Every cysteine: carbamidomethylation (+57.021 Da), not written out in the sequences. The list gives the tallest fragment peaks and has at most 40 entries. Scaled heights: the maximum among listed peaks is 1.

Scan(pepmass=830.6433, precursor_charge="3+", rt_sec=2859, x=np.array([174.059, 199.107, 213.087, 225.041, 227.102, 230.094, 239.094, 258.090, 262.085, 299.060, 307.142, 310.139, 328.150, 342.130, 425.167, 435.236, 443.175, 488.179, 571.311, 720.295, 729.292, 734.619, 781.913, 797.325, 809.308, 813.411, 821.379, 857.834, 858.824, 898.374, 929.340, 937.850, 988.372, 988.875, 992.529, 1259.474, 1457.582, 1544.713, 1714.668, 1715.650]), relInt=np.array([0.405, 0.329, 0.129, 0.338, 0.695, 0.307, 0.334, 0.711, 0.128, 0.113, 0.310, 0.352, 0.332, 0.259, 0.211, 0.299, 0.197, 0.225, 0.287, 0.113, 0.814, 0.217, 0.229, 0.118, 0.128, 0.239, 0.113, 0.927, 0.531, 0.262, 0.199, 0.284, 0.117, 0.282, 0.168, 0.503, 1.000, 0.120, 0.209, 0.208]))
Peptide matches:
* [Acetyl]-MDPETCPCPTGGSCTCSDKCK [0.99]
Elemental formula: C94H152N28O39S6 | Precursor error: -0.6 ppm | Matched intensity: 74% | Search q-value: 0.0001 | Protein: Metallothionein-3 (Mt3, P28184) | Protein's organism: Mus musculus | Neutral mass: 2488.908 Da
Assigned peaks: y(2) 307.142, y(3) 435.236, y(6) 797.325, y(7) 898.374, y(11) 1259.474, y(13) 1457.582, y(13)++ 729.292, y(14)++ 809.308, y(15) 1714.668, y(15)++ 857.834, y(16)++ 937.850, y(17)++ 988.372, y(19)+++ 734.619, b(1) 174.059, y(16)-NH3++ 929.340, internal PT 199.107, internal DP 213.087, internal PE 227.102, internal CP-CO 230.094, internal CP 258.090, internal TC 262.085, internal PET-H2O 310.139, internal PET 328.150, internal DPE 342.130, internal DPET 443.175, internal PETC 488.179

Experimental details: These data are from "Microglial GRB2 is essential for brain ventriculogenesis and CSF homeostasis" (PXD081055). Sample origin: Mus musculus. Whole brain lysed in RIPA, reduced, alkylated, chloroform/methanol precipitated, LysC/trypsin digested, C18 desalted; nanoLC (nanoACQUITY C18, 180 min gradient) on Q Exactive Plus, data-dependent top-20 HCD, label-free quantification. Conditions of this sample: material: whole brain; genotype: wild type (Grb2 fl/fl control). The protease here was trypsin. Instrument and fragmentation method: Q Exactive Plus, HCD.